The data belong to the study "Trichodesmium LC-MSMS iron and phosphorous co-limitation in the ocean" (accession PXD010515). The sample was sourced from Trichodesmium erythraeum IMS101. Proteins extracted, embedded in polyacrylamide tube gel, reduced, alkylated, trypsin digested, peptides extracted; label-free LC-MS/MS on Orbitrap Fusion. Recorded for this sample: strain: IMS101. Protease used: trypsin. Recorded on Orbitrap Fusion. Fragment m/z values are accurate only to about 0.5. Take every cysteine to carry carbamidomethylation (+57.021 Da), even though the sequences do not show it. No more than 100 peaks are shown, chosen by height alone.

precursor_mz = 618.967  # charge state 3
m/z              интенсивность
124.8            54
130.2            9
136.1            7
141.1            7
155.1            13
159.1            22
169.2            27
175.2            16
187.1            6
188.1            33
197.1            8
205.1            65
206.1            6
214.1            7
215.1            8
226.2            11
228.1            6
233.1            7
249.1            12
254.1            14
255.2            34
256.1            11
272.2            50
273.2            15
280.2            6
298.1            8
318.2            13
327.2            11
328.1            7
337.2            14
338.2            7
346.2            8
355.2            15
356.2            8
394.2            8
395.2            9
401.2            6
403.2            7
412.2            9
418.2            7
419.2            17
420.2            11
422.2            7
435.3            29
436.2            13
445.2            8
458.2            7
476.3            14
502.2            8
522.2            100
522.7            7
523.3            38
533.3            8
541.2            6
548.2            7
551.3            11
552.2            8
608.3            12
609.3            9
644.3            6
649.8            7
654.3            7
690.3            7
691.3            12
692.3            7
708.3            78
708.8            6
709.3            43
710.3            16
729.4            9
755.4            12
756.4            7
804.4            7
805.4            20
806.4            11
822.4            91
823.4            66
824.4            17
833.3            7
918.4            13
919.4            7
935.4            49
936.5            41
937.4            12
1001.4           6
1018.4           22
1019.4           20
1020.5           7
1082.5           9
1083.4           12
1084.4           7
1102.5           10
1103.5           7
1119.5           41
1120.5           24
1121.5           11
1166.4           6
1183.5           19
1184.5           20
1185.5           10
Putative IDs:
- GM[+15.9949]LTGPVTM[+15.9949]LNWSYPR [0.99]
PTMs: oxidation on M2 and oxidation on M9
Chemical formula: C82H127N21O24S2
Theoretical neutral mass: 1853.8804 Da
Intensity explained: 43%
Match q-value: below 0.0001
Protein: 5-methyltetrahydropteroyltriglutamate--homocysteine methyltransferase (metE, Q117R7)
Organism: Trichodesmium erythraeum
Observed mass: 1853.879 Da
Order not fixed by the main ion series: G1-M2, P6-V7
Fragment matches:
136.1 → immonium Y
159.1 → immonium W
175.2 → y1
187.1 → b2-H2O
205.1 → b2
254.1 → y2-H2O
272.2 → y2
318.2 → b3
401.2 → b4-H2O
418.2 → y3-NH3
419.2 → b4
435.3 → y3
458.2 → b5-H2O
476.3 → b5
522.2 → y4
644.3 → a7
654.3 → b7-H2O
691.3 → y5-NH3
692.3 → y5-NH3 iso1
708.3 → y5
755.4 → b8-H2O
756.4 → b8-H2O iso1
804.4 → y6-H2O
805.4 → y6-NH3
806.4 → y6-NH3 iso1
822.4 → y6
918.4 → y7-NH3
919.4 → y7-NH3 iso1
935.4 → y7
1082.5 → y8
1183.5 → y9